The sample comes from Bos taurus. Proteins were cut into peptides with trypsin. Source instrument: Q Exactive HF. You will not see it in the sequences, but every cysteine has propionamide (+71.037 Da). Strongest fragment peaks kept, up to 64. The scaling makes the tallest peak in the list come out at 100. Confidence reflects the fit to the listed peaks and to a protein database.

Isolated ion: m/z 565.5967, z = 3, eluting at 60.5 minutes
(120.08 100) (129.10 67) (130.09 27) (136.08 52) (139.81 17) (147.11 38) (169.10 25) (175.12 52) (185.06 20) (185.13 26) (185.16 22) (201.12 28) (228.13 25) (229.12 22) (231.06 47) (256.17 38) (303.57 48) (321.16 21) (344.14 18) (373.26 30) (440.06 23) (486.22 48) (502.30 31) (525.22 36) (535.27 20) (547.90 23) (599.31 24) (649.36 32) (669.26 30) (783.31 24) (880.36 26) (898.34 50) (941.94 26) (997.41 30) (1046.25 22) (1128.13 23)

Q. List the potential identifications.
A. DDIAALVVDNGSGM[Oxidation]CK (confidence 0.99)

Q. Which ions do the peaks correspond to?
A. y1-H2O at 129.10 | y1-NH3 at 130.09 | y1 at 147.11 | b2 at 231.06 | int. IAA at 256.17 | y2 at 321.16 | b3 at 344.14 | b5 at 486.22 | y4 at 525.22 | b6 at 599.31 | y6 at 669.26 | y7 at 783.31 | y8 at 898.34 | y9 at 997.41

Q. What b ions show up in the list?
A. b2, b3, b5 and b6.